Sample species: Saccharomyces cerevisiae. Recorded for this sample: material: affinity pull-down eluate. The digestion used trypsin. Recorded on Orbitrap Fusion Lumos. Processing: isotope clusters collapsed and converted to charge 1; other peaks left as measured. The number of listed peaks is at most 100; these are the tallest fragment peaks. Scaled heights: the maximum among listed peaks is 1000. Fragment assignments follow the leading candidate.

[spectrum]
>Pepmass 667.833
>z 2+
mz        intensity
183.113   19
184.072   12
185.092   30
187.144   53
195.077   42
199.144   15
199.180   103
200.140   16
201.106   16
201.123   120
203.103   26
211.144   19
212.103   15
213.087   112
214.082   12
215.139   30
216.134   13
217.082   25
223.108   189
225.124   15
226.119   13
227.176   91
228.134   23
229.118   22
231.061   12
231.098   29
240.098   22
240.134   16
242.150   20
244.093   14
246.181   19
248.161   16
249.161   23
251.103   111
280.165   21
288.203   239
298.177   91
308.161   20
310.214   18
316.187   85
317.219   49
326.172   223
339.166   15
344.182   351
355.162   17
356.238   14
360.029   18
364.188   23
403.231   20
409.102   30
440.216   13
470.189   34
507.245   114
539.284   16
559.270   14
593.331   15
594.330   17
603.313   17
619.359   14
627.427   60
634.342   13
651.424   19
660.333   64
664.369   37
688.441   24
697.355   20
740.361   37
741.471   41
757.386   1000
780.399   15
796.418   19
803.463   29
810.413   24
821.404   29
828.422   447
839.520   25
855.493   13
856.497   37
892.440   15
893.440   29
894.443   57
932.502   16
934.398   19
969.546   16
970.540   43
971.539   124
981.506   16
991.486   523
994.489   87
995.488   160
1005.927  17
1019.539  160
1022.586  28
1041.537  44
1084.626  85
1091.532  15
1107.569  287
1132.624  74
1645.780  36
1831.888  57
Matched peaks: y2 +IR (288.203) | y3 +D (403.231) | y5 +AE (603.313) | y6 +G (660.333) | y7 +P (757.386) | y8 +A (828.422) | y9 +Y (991.486) | b2 +[Acetyl]-TS (231.098) | b3 +L (344.182) | b4 +Y (507.245) | y7-NH3 (740.361) | y8-H2O (810.413) | b2-H2O (213.087) | b3-H2O (326.172) | a2 (203.103) | a3 (316.187) | SL-H2O internal (183.113) | SL internal (201.123) | APG internal (226.119) | DI internal (229.118) | PGAE internal (355.162) | SLY internal (364.188) | PGAED internal (470.189)
Match: [Acetyl]-TSLYAPGAEDIR
Confidence in the match: 0.99
PTMs: acetylation on the N-terminus
Molecular formula: C58H91N15O21
Theoretical neutral mass: 1333.6514 Da
Bonds covered: 8 of 11
Organism: Saccharomyces cerevisiae
Measured neutral mass: 1333.651 Da
Residues the ladder does not order: T1-S2, A8-E9, I11-R12